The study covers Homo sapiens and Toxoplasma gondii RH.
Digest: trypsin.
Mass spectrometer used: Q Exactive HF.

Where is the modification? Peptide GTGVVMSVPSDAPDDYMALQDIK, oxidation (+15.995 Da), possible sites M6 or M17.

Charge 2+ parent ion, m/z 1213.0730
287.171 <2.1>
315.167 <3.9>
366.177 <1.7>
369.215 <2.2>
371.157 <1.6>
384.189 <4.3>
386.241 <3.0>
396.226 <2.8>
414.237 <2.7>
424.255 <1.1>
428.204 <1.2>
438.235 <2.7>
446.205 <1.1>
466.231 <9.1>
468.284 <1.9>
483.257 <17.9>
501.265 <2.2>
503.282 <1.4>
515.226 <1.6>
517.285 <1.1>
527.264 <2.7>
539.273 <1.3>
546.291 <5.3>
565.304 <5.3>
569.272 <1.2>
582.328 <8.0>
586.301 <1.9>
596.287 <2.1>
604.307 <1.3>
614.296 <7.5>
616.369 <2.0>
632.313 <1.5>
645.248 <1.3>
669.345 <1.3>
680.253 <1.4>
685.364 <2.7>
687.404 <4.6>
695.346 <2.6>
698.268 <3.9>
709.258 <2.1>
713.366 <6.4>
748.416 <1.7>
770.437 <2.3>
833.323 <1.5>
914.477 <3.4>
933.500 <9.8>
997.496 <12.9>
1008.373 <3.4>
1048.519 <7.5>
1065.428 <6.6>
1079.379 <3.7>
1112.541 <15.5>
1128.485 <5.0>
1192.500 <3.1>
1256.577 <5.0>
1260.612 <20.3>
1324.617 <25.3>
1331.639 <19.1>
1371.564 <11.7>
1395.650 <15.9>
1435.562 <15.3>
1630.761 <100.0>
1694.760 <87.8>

Answer: M17 (GTGVVMSVPSDAPDDYM(+15.99)ALQDIK). y11 at 1324.617, y12 at 1395.650 and y15 at 1694.760 can be matched with the modification on M17, but not with it on M6.

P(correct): 99%
Fragment matches:
503.282: y4
616.369: y5
687.404: y6
997.496: y8
1112.541: y9
1324.617: y11
1395.650: y12
1694.760: y15
315.167: b4
414.237: b5
632.313: b7
933.500: y8-CH4SO
1260.612: y11-CH4SO
1630.761: y15-CH4SO
396.226: b5-H2O
527.264: b6-H2O
614.296: b7-H2O
713.366: b8-H2O
287.171: a4
386.241: a5
371.157: PSDA internal